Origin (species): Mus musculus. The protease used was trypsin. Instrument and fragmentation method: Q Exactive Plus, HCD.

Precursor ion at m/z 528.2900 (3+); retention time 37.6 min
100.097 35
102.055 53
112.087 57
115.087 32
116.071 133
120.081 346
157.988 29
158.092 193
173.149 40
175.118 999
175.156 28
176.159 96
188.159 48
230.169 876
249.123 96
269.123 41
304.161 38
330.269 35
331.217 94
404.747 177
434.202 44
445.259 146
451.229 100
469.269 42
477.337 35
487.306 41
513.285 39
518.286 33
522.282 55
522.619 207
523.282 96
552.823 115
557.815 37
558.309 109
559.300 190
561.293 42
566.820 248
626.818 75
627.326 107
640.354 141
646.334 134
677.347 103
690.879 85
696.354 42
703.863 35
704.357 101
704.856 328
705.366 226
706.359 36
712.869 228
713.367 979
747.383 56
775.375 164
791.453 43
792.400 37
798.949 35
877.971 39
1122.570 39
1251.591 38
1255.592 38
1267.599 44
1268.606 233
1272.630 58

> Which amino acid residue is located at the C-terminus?
Arginine, R.

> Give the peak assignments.
mz,ion
102.055,imm. E
112.087,imm. R-NH3
120.081,imm. F
158.092,y1-NH3
175.118,y1
230.169,cleaved tag
304.161,y2
331.217,b1
404.747,y4++
434.202,y3-NH3
445.259,b2
451.229,y3
469.269,y5++
487.306,internal EK(+229.16)
522.282,p-H2O+++
522.619,p-NH3+++
557.815,b6-H2O++
558.309,b6-NH3++
559.300,b3
561.293,y7-NH3++
566.820,b6++
640.354,b7++
646.334,b4
747.383,a5
775.375,b5
791.453,y4-NH3

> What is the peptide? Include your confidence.
(+229.16)-TNNSEK(+229.16)FER 0.99

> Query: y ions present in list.
y1, y2, y3, y4 and y5.

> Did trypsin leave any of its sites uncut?
Cleavage did not occur after K6; the total is 1.

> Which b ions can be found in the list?
b1, b2, b3, b4, b5, b6 and b7.

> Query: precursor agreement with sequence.
Using the theoretical m/z of 528.2912, one obtains an error of -2.2 ppm.